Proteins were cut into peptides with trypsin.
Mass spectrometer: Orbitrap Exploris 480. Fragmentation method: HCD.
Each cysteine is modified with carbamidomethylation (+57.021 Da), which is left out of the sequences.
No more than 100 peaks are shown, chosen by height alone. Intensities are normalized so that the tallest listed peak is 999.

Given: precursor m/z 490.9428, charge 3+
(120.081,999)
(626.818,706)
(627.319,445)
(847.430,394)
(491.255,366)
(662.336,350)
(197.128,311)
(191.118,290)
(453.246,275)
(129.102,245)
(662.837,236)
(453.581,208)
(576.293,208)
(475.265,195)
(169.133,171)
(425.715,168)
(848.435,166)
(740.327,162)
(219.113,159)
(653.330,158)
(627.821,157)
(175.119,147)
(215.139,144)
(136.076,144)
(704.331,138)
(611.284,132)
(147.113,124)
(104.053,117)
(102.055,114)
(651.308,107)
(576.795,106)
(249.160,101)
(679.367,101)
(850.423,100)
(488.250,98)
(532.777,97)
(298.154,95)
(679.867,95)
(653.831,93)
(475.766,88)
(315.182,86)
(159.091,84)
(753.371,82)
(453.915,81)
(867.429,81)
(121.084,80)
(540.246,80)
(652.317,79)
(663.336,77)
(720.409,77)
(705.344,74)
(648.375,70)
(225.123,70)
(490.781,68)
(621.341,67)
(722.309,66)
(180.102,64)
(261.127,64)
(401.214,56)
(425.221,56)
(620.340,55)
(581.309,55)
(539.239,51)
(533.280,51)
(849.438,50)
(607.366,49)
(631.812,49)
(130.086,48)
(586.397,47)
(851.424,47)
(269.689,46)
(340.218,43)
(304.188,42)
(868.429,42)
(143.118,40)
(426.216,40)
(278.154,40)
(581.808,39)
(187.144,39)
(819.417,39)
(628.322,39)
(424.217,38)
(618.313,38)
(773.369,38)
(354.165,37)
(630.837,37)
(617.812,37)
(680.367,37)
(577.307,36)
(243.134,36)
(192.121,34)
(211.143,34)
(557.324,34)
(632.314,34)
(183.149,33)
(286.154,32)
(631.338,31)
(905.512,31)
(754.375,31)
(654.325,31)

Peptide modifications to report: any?
No, there is none to report.

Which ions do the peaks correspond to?
175.12: y1 +R, 401.21: y3 +PE, 488.25: y4 +S, 651.31: y5 +Y, 847.43: y7 +PV, 424.22: y7^2+, 581.31: y9^2+ +WK, 630.84: y10^2+ +V, 679.37: y11^2+ +P, 453.25: y11^3+, 211.14: b2 +IP, 286.15: y2-H2O, 607.37: b5-NH3, 304.19: b5-NH3^2+, 183.15: a2, 102.06: imm E, 136.08: imm Y, 159.09: imm W, 453.58: y11^3+ isotope, 453.92: y11^3+ 2nd isotope, 581.81: y9^2+ isotope, 631.34: y10^2+ isotope, 652.32: y5 isotope, 679.87: y11^2+ isotope, 680.37: y11^2+ 2nd isotope, 848.44: y7 isotope, 849.44: y7 2nd isotope

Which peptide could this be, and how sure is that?
IPVWKPVYSPER [0.99]
Likely also present: ELEADFMK (2+), giving 147.11: y1, 243.13: b2, 278.15: y2, 425.22: y3, 540.25: y4, 611.28: y5, 740.33: y6